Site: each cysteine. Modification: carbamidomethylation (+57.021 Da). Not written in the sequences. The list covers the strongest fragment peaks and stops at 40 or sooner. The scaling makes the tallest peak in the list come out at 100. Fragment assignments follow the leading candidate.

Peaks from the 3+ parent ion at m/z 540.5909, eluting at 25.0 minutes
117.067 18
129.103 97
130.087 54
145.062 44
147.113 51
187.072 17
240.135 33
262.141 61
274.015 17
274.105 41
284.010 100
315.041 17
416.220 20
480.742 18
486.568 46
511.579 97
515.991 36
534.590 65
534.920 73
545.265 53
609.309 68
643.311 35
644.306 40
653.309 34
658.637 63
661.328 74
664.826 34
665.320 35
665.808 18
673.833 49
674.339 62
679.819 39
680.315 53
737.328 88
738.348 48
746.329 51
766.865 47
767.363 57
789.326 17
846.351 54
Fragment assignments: y_1 = 147.113, y_2 = 262.141, y_5 = 661.328, y_7^2 = 416.220, y_8^2 = 480.742, y_9^2 = 545.265, y_10^2 = 609.309, y_11^2 = 673.833, y_12^2 = 738.348, y_13^2 = 766.865, y_13^3 = 511.579, b_2 = 145.062, b_3 = 274.105, b_7 = 789.326, b_8 = 846.351, b_12^2 = 679.819, b_13^2 = 737.328, y_1-H2O = 129.103, y_1-NH3 = 130.087, y_5-H2O = 643.311, y_5-NH3 = 644.306, y_11-H2O^2 = 664.826, y_11-NH3^2 = 665.320, a_2 = 117.067, precursor-H2O^3 = 534.590, precursor-NH3^3 = 534.920, internal GE = 187.072, y_11^2+i = 674.339, b_12^2+i = 680.315, y_13^2+i = 767.363
Ranking:
1. SGEEKEEGINREDK	near certain
Mods: none
Elemental formula: C64H106N20O29
Calculated mass: 1618.7435 Da
Matched intensity: 79%
Bonds covered: 11 of 13
Protein match: Protein PBDC1 (PBDC1, Q9BVG4)
Protein positions: 197-210
Precursor neutral mass: 1618.751 Da
Residues whose order the peaks leave open: N10-E12

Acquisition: The sample analysed here came from Homo sapiens. These are HCD spectra.